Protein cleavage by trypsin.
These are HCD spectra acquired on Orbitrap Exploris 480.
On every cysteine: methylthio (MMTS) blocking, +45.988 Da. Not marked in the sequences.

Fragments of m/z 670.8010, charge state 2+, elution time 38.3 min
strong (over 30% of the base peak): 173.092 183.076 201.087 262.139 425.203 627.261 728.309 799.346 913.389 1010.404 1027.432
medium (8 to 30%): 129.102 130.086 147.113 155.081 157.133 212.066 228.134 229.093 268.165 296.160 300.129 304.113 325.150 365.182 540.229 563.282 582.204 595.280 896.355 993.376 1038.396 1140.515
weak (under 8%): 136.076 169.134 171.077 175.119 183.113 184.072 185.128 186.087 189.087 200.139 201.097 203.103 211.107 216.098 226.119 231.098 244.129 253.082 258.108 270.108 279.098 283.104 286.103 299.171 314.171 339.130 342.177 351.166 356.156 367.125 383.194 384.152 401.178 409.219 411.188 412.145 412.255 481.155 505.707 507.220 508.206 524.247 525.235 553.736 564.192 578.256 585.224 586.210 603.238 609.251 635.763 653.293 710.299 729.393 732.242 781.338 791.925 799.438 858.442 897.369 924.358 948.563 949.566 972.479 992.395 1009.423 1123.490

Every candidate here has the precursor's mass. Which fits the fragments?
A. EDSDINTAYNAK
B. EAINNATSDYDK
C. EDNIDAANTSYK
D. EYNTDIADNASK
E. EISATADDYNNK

B; EAINNATSDYDK. Number of matched b and y ions: 2 for A, 12 for B, 2 for C, 2 for D and 2 for E.

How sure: 99%
Fragment matches: 129.102 [y1-H2O+], 130.086 [y1-NH3+], 136.076 [immonium Y], 147.113 [y1+], 157.133 [AI-CO internal], 171.077 [TS-H2O internal], 173.092 [a2+], 183.076 [b2-H2O+], 185.128 [AI internal], 186.087 [NA internal], 189.087 [TS internal], 200.139 [IN-CO internal], 201.087 [b2+], 201.097 [NN-CO internal], 228.134 [IN internal], 229.093 [NN internal], 244.129 [y2-H2O+], 262.139 [y2+], 279.098 [DY internal], 286.103 [TSD-H2O internal], 296.160 [b3-H2O+], 299.171 [AIN internal], 300.129 [NNA internal], 304.113 [TSD internal], 314.171 [b3+], 342.177 [INN internal], 401.178 [NNAT internal], 411.188 [b4-NH3+], 425.203 [y3+], 481.155 [SDYD internal], 505.707 [y9-NH3++], 524.247 [b5-H2O+], 525.235 [b5-NH3+], 540.229 [y4+], 595.280 [b6-H2O+], 609.251 [y5-H2O+], 627.261 [y5+], 710.299 [y6-H2O+], 728.309 [y6+], 781.338 [y7-H2O+], 799.346 [y7+], 896.355 [y8-NH3+], 913.389 [y8+], 1009.423 [y9-H2O+], 1010.404 [y9-NH3+], 1027.432 [y9+], 1123.490 [y10-NH3+], 1140.515 [y10+]